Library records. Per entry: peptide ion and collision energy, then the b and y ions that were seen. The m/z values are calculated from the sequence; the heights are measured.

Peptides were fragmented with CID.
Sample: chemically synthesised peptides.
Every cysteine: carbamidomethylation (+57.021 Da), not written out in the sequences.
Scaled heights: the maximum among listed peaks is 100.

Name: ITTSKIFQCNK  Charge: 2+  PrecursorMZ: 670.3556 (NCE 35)
215.139 6 b2
261.156 6 y2
266.160 1 b5++
316.187 1 b3
396.237 1 b7++
403.219 8 b4
405.202 1 y6++
421.186 23 y3
469.250 10 y7++
531.314 27 b5
540.281 4 b9++
549.245 29 y4
563.290 82 y9++
597.303 5 b10++
613.814 49 y10++
644.398 47 b6
696.313 89 y5
791.466 22 b7
809.397 100 y6
919.525 17 b8
937.492 25 y7
1024.524 26 y8
1079.555 9 b9
1125.572 30 y9
1193.598 11 b10
1226.620 3 y10

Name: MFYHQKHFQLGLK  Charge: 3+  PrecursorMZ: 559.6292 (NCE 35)
159.113 1 y3++
260.197 1 y2
279.116 9 b2
290.123 1 b4++
317.218 2 y3
353.218 1 y6++
354.152 1 b5++
418.200 2 b6++
421.748 21 y7++
430.302 5 y4
442.180 3 b3
485.795 3 y8++
486.729 4 b7++
549.825 10 y9++
560.263 1 b8++
579.238 3 b4
618.354 33 y10++
624.293 2 b9++
680.835 3 b10++
699.886 100 y11++
705.429 19 y6
707.297 7 b5
709.345 9 b11++
765.887 32 b12++
773.420 59 y12++
835.392 8 b6
842.488 10 y7
970.583 3 y8
972.451 2 b7
1098.642 2 y9
1119.519 1 b8
1235.701 1 y10
1247.578 1 b9

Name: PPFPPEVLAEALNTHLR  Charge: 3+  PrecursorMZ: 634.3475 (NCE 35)
195.113 1 b2
213.135 1 y3++
263.658 3 y4++
288.203 19 y2
320.680 5 y5++
342.181 8 b3
377.222 13 y6++
412.741 30 y7++
425.262 26 y3
439.234 37 b4
477.262 10 y8++
512.780 17 y9++
526.310 37 y4
536.287 3 b5
569.322 12 y10++
618.857 3 y11++
640.353 48 y5
665.329 14 b6
683.378 2 y12++
731.904 19 y13++
753.437 53 y6
764.398 69 b7
780.431 100 y14++
807.420 27 b15++
824.474 35 y7
853.965 30 y15++
863.962 35 b16++
877.482 58 b8
902.491 28 y16++
948.519 31 b9
953.516 27 y8
1024.553 17 y9
1077.562 28 b10
1137.637 1 y10
1148.599 26 b11
1261.683 4 b12
1375.726 1 b13
1462.801 1 y13
1476.773 1 b14
1559.854 1 y14

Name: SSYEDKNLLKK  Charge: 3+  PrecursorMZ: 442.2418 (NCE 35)
138.108 1 y2++
147.113 9 y1
175.071 12 b2
194.650 1 y3++
251.192 1 y4++
275.208 1 y2
308.213 2 y5++
338.135 1 b3
355.653 1 b6++
372.261 11 y6++
388.292 8 y3
412.675 2 b7++
429.774 10 y7++
467.177 1 b4
469.217 3 b8++
494.295 17 y8++
501.376 3 y4
575.827 100 y9++
582.204 3 b5
589.806 3 b10++
615.419 3 y5
619.343 22 y10++
710.299 1 b6
743.514 1 y6
824.342 2 b7
858.541 1 y7
937.426 1 b8
987.583 1 y8
1050.510 1 b9